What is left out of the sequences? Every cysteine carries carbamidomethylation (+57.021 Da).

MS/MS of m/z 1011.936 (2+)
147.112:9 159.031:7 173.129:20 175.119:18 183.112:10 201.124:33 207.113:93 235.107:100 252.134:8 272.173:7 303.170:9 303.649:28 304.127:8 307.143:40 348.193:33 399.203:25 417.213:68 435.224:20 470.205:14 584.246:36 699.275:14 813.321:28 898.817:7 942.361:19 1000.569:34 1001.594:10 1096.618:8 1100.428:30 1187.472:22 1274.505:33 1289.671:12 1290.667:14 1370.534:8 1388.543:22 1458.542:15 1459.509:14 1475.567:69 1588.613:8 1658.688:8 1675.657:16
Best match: SFISISNSSSAENDNYCK - confident
PTMs: only the fixed ones
Elemental formula: C83H127N23O34S
Calculated mass: 2021.8636 Da
Bonds covered: 15 of 17
From protein: Endoribonuclease Dicer (DICER1, Q9UPY3)
Order not shown by the fragments: S1-F2, S10-A11
Peaks accounted for: 147.112 y1; 307.143 y2; 470.205 y3; 584.246 y4; 699.275 y5; 813.321 y6; 942.361 y7; 1100.428 y9; 1187.472 y10; 1274.505 y11; 1388.543 y12; 1475.567 y13; 1675.657 y15; 235.107 b2; 348.193 b3; 435.224 b4; 1370.534 y12-H2O; 1458.542 y13-NH3; 417.213 b4-H2O; 207.113 a2; 173.129 internal IS-CO; 183.112 internal IS-H2O; 201.124 internal IS

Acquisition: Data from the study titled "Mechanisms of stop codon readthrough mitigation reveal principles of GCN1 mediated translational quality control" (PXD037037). Organisms in this study: Caenorhabditis elegans and Homo sapiens. Digestion protease: trypsin. Instrument: Q Exactive HF, HCD.